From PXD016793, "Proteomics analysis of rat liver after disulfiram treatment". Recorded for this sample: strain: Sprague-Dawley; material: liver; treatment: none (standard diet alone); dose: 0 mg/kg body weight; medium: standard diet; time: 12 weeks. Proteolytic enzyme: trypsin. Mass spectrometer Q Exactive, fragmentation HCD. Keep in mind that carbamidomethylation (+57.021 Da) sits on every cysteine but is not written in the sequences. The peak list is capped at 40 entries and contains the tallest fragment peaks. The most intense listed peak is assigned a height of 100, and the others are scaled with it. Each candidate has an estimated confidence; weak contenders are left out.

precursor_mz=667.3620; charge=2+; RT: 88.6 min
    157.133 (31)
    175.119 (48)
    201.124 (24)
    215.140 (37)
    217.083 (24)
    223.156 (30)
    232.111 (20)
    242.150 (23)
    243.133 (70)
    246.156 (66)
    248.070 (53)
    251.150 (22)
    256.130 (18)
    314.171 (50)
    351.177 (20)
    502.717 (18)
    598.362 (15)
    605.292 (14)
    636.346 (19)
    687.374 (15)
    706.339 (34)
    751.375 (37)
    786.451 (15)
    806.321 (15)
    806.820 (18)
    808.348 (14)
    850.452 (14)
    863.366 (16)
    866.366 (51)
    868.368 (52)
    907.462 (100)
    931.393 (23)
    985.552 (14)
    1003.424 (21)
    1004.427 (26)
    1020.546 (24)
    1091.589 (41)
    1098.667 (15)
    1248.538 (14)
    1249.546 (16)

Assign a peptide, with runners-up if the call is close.
  LEALGVDQAVYR [0.99]

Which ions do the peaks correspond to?
y1+ = 175.119 | y5+ = 636.346 | y6+ = 751.375 | y8+ = 907.462 | y9+ = 1020.546 | y10+ = 1091.589 | b2+ = 243.133 | b3+ = 314.171 | a2+ = 215.140
Looks chimeric with: GAISCVNVHICDSPFHCTTEEAR, 4+, precursor 665.80. Ions: b3+ = 242.150 | y2+ = 246.156 | y5+ = 605.292 | y6+ = 706.339 | y7+ = 866.366 | y8+ = 1003.424